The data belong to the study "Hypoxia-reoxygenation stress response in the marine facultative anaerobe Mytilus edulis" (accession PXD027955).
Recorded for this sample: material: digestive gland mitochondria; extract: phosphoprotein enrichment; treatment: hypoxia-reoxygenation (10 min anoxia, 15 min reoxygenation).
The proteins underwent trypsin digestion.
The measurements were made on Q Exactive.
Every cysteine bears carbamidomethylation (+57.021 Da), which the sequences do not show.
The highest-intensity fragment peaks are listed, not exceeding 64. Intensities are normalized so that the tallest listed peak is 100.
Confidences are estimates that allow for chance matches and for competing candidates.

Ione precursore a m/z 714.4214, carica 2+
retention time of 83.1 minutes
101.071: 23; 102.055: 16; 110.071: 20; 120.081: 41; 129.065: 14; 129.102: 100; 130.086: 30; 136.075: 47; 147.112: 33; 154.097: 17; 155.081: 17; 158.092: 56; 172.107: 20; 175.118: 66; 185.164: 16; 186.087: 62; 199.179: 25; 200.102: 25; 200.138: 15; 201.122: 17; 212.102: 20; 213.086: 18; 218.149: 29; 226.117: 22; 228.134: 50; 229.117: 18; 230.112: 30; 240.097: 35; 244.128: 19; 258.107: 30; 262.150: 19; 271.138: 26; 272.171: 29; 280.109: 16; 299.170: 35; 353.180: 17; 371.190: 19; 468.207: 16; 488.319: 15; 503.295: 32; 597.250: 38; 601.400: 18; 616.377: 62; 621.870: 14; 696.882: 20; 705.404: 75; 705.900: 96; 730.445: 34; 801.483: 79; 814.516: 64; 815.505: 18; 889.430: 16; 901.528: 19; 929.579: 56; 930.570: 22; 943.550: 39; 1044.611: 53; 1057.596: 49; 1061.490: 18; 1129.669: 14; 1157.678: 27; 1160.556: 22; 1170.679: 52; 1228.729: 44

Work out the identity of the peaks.
y1 (175.118) | y2 (262.150) | y4 (488.319) | y5 (601.400) | y6 (730.445) | y7 (801.483) | y8 (929.579) | y9 (1044.611) | y10 (1157.678) | y11 (1228.729) | b2 (200.102) | b3 (271.138) | y1-NH3 (158.092) | a1 (101.071) | a2 (172.107) | parent-H2O++ (705.404) | parent-NH3++ (705.900) | internal AALD (371.190) | imm E (102.055)

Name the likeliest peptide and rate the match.
QAALDKAELLLSR
Probability correct: 0.90

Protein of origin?
Programmed cell death protein 4 (MEDL_41534, A0A8S3T5C1), residues 327 to 339; the same sequence is also encoded elsewhere (other genes: 1).

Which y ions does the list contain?
y1, y2, y4, y5, y6, y7, y8, y9, y10 and y11.

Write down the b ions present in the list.
b2 and b3.